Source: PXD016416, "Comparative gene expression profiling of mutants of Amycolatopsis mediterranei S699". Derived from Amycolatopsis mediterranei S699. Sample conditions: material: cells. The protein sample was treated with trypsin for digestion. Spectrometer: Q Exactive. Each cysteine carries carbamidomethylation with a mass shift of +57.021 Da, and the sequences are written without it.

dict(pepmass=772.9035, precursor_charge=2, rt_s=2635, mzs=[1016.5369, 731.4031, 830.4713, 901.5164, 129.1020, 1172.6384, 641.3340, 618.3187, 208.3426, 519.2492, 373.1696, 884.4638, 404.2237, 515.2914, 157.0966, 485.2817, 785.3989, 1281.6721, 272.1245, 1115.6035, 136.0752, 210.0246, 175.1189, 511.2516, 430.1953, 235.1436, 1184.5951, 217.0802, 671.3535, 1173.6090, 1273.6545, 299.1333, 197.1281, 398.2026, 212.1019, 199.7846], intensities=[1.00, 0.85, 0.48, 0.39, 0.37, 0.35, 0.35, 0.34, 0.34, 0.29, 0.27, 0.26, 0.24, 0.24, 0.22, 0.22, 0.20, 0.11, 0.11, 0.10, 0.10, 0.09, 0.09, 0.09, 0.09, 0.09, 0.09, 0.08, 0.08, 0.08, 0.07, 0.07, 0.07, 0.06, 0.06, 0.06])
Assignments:
| m/z | ion |
|---|---|
| 1016.5369 | y10 |
| 731.4031 | y7 |
| 830.4713 | y8 |
| 901.5164 | y9 |
| 129.1020 | a2 |
| 1172.6384 | y12 |
| 618.3187 | y6 |
| 519.2492 | y5 |
| 373.1696 | b4 |
| 404.2237 | y4 |
| 157.0966 | b2 |
| 272.1245 | b3 |
| 1115.6035 | y11 |
| 175.1189 | y1 |
| 511.2516 | b6-H2O |
| 430.1953 | b5 |
| 217.0802 | int. DT |
Matches:
#1 GVDTGVDAVLVDTAGR: 0.99
Elemental formula: C64H109N19O25
Bond coverage: 12 of 15
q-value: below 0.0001
Protein match: Signal recognition particle receptor FtsY (ftsY, A0A9R0U7E0)
Residues: 308-323
Taxon: Amycolatopsis mediterranei
Precursor neutral mass: 1543.792 Da
Residues the ladder does not order: G1-V2, T13-G15